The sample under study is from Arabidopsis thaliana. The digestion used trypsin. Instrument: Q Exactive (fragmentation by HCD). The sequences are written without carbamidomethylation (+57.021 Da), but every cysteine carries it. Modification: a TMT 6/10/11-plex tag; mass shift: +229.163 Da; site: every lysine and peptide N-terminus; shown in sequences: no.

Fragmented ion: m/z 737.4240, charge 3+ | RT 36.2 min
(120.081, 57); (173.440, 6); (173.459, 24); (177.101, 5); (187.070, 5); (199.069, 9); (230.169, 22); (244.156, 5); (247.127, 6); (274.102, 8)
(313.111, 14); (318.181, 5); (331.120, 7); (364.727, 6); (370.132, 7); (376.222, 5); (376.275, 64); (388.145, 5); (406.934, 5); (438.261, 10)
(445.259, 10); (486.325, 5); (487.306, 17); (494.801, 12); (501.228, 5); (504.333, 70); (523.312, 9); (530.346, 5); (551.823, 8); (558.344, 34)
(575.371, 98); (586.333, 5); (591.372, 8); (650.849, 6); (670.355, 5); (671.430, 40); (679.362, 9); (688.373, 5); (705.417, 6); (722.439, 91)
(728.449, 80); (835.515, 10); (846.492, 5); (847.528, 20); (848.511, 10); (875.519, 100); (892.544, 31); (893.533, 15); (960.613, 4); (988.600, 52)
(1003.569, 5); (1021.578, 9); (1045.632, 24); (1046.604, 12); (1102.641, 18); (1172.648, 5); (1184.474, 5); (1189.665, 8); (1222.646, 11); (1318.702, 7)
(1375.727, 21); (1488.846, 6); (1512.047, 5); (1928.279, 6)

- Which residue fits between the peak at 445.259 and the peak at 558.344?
  Spacing 113.085 -> leucine or isoleucine (L/I), residue mass 113.084.

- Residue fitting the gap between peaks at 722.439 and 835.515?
  Here the gap is 113.076, a match for leucine or isoleucine (L/I) with its residue mass of 113.084.

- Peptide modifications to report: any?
  No, none to report.

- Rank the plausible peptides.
  NTLLGFLGGSEGLFAQK (0.99)

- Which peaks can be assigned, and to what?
  875.519 [b6], 575.371 [y3], 722.439 [y4], 728.449 [b5], 504.333 [y2], 376.275 [y1], 120.081 [immonium F], 988.600 [b7], 671.430 [b4], 558.344 [b3], 892.544 [y6], 1045.632 [b8], 230.169 [tag ion], 1375.727 [b12], 1102.641 [b9], 487.306 [y2-NH3], 1222.646 [y10], 438.261 [y6-NH3^2], 835.515 [y5], 445.259 [b2], 1021.578 [y7], 1189.665 [b10], 274.102 [internal GSE], 1318.702 [b11], 1488.846 [b13], 705.417 [y4-NH3], 1172.648 [b10-NH3], 318.181 [internal LGF], 187.070 [internal EG], 1003.569 [y7-H2O], 486.325 [y2-H2O], 530.346 [a3], 244.156 [y2-NH3^2]

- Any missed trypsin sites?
  None present.

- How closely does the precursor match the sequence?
  The error is -0.5 ppm relative to the theoretical m/z of 737.4244.

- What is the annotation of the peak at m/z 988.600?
  For m/z 988.600, the assignment is b7: the first 7 residues (NTLLGFL), charge 1+.